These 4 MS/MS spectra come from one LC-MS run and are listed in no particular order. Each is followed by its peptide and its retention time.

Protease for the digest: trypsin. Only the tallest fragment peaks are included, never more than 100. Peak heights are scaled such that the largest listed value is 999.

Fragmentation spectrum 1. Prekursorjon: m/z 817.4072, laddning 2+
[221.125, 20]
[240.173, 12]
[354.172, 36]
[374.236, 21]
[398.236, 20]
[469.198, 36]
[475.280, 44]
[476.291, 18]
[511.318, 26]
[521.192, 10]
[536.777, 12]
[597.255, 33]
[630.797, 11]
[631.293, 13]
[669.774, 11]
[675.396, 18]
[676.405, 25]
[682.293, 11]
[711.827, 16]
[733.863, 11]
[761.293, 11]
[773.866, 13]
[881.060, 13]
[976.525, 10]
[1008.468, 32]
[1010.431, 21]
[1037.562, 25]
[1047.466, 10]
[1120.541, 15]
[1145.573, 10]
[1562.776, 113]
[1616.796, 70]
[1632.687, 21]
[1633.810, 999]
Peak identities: b4+ 354.172 | y3+ 374.236 | b5+ 469.198 | y4+ 475.280 | b6+ 597.255 | y6+ 675.396 | y9+ 1037.562 | y14+ 1562.776
Best candidate: APNADQNTFSLTLNK
Confidence: 0.99
Could also be: n/a
tR = 41.1 min

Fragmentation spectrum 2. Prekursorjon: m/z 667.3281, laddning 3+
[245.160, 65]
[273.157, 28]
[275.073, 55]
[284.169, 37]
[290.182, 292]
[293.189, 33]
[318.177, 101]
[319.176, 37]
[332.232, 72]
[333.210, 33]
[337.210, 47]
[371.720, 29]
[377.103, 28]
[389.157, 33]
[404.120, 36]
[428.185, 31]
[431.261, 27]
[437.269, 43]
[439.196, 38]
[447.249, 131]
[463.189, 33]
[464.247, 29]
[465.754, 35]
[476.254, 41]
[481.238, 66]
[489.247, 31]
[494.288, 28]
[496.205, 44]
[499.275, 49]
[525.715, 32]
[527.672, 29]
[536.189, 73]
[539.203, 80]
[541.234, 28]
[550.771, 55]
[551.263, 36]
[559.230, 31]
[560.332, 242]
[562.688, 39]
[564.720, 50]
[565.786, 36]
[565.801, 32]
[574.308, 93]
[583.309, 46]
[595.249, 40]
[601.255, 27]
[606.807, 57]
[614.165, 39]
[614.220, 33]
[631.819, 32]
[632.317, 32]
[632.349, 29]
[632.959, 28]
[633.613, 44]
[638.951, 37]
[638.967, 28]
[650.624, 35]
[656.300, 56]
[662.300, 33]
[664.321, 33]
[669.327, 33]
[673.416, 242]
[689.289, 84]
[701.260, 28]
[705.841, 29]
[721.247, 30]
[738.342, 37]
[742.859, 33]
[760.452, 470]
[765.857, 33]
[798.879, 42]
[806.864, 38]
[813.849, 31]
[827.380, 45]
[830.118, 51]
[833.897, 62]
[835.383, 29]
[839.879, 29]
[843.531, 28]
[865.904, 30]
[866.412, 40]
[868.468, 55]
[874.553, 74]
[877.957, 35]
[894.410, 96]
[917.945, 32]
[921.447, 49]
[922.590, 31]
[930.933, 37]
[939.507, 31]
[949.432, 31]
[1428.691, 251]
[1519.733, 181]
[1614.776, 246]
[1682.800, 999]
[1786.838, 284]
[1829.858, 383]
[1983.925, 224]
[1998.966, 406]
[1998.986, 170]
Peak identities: a2+ 290.182 | b2+ 318.177 | y3+ 332.232 | y6++ 337.210 | y7-H2O++ 371.720 | y8++ 437.269 | internal FYQ 439.196 | y4+ 447.249 | b3+ 481.238 | y9++ 494.288 | y5+ 560.332 | y10-NH3++ 565.801 | y10++ 574.308 | y11++ 631.819 | y11++ M+1 632.317 | y6+ 673.416 | b5+ 738.342 | y7+ 760.452 | y13+ 1519.733 | y14+ 1682.800 | y15+ 1829.858
Best candidate: [Carbamidomethyl]-IFYQEDC[Carbamidomethyl]NLSLLDGKK
Confidence: 0.85
Could also be: something unlisted (prob. 0.15)
tR = 53.3 min

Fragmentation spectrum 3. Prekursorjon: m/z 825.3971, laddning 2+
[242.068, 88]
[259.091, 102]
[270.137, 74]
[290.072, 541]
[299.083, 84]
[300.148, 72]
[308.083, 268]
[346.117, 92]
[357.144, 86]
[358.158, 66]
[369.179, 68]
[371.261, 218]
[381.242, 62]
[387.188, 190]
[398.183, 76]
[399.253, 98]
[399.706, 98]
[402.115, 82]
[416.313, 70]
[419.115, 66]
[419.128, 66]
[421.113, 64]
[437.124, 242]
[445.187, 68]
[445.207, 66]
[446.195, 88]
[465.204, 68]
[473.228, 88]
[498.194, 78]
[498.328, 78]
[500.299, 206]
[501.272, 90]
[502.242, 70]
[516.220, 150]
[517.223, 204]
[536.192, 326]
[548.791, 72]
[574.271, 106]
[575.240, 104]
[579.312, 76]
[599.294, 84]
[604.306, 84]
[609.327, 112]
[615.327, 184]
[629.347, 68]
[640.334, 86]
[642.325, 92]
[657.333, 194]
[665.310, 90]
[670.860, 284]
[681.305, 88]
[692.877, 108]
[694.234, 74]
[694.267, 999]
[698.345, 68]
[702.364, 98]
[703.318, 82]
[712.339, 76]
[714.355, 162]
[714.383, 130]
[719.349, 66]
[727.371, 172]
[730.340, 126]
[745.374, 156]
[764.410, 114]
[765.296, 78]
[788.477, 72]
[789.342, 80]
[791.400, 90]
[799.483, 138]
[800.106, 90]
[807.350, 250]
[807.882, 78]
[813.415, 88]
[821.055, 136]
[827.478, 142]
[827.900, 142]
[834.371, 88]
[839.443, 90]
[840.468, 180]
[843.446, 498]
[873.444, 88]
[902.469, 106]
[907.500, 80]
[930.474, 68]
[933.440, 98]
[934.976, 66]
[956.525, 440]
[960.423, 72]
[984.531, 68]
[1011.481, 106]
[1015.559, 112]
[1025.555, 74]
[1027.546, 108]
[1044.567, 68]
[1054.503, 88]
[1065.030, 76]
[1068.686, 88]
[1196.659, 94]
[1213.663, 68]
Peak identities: y2+ 308.083 | internal VEE 358.158 | a4+ 371.261 | b4-H2O+ 381.242 | internal SAVE 387.188 | b4+ 399.253 | y3-H2O+ 419.128 | y3+ 437.124 | internal TDEV 445.187 | b5+ 500.299 | y4+ 536.192 | b6+ 615.327 | y6+ 694.267 | y7-H2O+ 789.342 | y7+ 807.350 | b8+ 843.446 | b9+ 956.525 | b10-H2O+ 1025.555 | b12+ 1213.663
Best candidate: SVVITDEVISAVEEC[Carbamidomethyl]
Confidence: 0.99
Could also be: n/a
tR = 75.9 min

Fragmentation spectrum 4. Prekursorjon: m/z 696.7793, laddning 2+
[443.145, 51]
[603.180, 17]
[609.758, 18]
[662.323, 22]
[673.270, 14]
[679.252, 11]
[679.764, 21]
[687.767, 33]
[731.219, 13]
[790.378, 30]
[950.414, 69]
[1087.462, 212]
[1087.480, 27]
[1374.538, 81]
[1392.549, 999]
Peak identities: b3+ 443.145 | b4+ 603.180 | y9++ 609.758 | y5+ 662.323 | prec-H2O++ 687.767 | y6+ 790.378 | y7+ 950.414 | y8+ 1087.480 | prec+ 1392.549
Best candidate: [Carbamyl]-MMHC[Carbamidomethyl]QNMLER
Confidence: 0.90
Could also be: n/a
tR = 8.5 min